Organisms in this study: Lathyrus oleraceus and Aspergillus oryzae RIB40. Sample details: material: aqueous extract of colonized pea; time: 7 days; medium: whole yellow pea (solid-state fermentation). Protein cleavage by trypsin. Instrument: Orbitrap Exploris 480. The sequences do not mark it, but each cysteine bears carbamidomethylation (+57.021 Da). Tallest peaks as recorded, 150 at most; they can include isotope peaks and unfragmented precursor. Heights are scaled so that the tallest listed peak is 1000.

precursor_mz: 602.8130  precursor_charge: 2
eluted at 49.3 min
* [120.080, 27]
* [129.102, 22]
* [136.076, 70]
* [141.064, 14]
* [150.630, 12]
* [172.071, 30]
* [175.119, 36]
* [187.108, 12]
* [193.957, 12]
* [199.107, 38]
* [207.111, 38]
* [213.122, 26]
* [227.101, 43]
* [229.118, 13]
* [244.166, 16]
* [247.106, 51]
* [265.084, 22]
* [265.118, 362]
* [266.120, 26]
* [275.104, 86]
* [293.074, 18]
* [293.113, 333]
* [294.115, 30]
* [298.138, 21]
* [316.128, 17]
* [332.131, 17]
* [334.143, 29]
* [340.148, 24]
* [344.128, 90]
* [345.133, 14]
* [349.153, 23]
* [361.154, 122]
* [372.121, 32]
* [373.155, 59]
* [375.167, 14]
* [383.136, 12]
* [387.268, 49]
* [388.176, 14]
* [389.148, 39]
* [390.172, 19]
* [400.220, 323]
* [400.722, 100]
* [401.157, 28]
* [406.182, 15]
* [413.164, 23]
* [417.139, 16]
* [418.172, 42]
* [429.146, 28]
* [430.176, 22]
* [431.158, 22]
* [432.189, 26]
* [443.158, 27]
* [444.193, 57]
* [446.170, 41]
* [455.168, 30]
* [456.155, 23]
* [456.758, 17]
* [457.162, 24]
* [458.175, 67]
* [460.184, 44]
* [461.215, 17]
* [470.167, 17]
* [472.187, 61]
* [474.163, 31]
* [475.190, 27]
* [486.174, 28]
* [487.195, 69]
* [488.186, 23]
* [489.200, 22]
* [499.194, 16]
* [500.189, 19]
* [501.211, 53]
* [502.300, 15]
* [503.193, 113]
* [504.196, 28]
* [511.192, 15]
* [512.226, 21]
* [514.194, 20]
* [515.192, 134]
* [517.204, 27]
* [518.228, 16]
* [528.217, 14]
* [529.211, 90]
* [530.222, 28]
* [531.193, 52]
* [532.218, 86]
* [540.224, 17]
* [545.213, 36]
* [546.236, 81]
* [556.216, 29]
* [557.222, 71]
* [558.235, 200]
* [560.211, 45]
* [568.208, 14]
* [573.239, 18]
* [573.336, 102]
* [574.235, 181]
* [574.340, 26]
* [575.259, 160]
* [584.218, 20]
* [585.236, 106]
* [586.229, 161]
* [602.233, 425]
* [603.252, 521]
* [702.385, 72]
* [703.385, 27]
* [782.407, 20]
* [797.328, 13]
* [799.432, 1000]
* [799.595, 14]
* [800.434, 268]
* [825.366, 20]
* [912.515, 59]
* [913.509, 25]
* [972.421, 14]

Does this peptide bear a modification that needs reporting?
Negative.

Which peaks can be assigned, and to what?
| m/z | ion |
|---|---|
| 175.119 | y1 +R |
| 387.268 | y3 +VI |
| 502.300 | y4 +D |
| 573.336 | y5 +A |
| 702.385 | y6 +E |
| 799.432 | y7 +P |
| 400.220 | y7++ |
| 912.515 | y8 +I |
| 456.758 | y8++ |
| 293.113 | b2 +EY |
| 782.407 | y7-NH3 |
| 275.104 | b2-H2O |
| 265.118 | a2 |
| 199.107 | internal-PE-CO |
| 227.101 | internal-PE |
| 298.138 | internal-PEA |
| 413.164 | internal-PEAD |
| 136.076 | Imm-Y |
| 266.120 | a2 13C |
| 294.115 | b2 13C |
| 400.722 | y7++ 13C |
| 574.340 | y5 13C |
| 703.385 | y6 13C |
| 800.434 | y7 13C |

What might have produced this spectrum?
{"EYIPEADVIR": 0.99}

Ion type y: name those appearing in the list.
y1, y3, y4, y5, y6, y7 and y8.